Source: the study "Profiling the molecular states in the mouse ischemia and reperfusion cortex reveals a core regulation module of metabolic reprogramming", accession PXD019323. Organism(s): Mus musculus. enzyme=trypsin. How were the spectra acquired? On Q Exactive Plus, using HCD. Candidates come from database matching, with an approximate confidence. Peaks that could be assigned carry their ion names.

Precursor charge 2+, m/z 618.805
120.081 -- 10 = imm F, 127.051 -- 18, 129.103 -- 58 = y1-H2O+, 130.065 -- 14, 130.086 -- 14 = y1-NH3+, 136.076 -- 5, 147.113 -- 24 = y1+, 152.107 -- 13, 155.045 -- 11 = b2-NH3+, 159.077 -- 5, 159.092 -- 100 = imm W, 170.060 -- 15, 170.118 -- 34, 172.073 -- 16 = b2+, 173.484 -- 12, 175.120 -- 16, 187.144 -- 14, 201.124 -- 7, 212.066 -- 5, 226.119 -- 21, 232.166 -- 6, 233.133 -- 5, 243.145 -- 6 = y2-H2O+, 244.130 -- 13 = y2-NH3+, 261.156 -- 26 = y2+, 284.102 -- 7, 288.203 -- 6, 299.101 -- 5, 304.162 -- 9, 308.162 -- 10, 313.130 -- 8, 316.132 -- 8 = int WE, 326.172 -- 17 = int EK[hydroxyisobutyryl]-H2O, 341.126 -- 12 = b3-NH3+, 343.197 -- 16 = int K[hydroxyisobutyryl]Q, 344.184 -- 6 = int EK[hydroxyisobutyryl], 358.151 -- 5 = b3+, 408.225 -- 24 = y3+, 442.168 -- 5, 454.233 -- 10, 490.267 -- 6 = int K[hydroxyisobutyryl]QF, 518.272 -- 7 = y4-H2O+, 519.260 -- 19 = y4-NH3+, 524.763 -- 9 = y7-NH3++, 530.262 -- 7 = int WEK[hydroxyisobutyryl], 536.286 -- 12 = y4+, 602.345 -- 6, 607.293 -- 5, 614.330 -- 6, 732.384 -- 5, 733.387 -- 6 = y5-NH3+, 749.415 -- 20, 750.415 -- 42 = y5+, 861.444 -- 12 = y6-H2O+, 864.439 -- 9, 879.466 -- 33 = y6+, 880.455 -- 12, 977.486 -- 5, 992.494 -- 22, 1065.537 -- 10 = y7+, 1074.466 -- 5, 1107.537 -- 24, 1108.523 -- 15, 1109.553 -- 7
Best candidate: GNWEK[hydroxyisobutyryl]QFNK 0.90
PTMs: hydroxyisobutyrylation on K5; Intensity explained: 58%